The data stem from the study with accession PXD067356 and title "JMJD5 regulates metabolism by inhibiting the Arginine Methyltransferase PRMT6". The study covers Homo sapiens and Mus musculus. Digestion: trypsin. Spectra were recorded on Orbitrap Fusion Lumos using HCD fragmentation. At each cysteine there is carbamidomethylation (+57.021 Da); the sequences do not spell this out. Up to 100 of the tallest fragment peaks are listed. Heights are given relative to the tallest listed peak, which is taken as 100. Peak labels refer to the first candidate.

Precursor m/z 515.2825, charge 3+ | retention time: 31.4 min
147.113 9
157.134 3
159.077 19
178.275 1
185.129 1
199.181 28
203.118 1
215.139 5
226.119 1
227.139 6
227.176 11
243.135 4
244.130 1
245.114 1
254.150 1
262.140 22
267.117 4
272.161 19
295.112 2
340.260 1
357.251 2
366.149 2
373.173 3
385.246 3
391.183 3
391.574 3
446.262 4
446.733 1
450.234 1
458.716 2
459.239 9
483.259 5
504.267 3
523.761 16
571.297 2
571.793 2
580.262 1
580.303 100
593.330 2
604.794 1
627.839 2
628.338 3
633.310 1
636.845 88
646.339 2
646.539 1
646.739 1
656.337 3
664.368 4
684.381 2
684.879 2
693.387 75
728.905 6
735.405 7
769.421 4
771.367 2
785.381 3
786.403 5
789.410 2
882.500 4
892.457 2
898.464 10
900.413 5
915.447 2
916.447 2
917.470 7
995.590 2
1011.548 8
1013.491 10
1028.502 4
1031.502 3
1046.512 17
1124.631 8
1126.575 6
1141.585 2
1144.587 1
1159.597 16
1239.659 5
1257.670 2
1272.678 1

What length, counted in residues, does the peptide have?
13 residues long.

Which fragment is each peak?
147.113: y1 +K
262.140: y2 +D
391.183: y3 +E
504.267: y4 +L
633.310: y5 +E
789.410: y6 +R
917.470: y7 +Q
459.239: y7^2+
1046.512: y8 +E
523.761: y8^2+
1159.597: y9 +I
580.303: y9^2+
1272.678: y10 +I
636.845: y10^2+
693.387: y11^2+ +L
728.905: y12^2+ +A
159.077: b2 +SA
272.161: b3 +L
385.246: b4 +I
244.130: y2-H2O
245.114: y2-NH3
373.173: y3-H2O
450.234: y7-H2O^2+
1028.502: y8-H2O
1141.585: y9-H2O
571.297: y9-H2O^2+
571.793: y9-NH3^2+
627.839: y10-H2O^2+
628.338: y10-NH3^2+
684.381: y11-H2O^2+
684.879: y11-NH3^2+
254.150: b3-H2O
357.251: a4
157.134: AL-CO internal
185.129: AL internal
199.181: LI-CO internal
215.139: IE-CO internal
227.176: LI internal
243.135: IE internal
340.260: LII internal

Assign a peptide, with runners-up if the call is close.
SALIIEQRELEDK [0.99]

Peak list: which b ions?
b2, b3 and b4.

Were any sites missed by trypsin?
1 missed: after R8.